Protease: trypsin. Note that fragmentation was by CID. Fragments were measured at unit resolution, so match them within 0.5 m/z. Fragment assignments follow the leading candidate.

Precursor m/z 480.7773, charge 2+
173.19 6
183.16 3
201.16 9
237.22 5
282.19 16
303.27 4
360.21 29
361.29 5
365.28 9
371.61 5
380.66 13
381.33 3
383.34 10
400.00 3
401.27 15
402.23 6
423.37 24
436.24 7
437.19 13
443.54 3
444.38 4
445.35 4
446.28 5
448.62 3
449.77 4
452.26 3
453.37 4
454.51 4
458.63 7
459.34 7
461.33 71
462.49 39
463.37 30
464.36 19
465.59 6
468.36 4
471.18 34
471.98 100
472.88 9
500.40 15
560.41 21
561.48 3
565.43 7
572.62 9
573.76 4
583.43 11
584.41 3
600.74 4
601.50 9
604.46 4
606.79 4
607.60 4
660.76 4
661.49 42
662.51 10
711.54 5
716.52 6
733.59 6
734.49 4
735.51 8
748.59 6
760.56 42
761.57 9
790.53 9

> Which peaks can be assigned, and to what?
173.19 is a2; 183.16 is b2-H2O; 201.16 is b2; 282.19 is b3-H2O; 303.27 is y3; 360.21 is y4; 361.29 is y4 M+1; 383.34 is b4-H2O; 401.27 is b4; 402.23 is b4 M+1; 444.38 is y5-NH3; 461.33 is y5; 471.98 is precursor-H2O 2+; 500.40 is b5; 560.41 is y6; 561.48 is y6 M+1; 583.43 is b6-H2O; 584.41 is b6-H2O M+1; 601.50 is b6; 661.49 is y7; 662.51 is y7 M+1; 711.54 is b8-H2O; 760.56 is y8; 761.57 is y8 M+1

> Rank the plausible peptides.
* VTVTVTGAGR 0.99

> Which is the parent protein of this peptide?
Beta-galactosidase (SAMN02745229_03263, A0A1M6C3T4, Butyrivibrio fibrisolvens), residues 709 to 718.

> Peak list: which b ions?
b2, b4, b5 and b6.

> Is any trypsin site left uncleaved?
None present.

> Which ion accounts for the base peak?
Peak at m/z 471.98, assigned precursor-H2O 2+: the whole peptide after loss of water.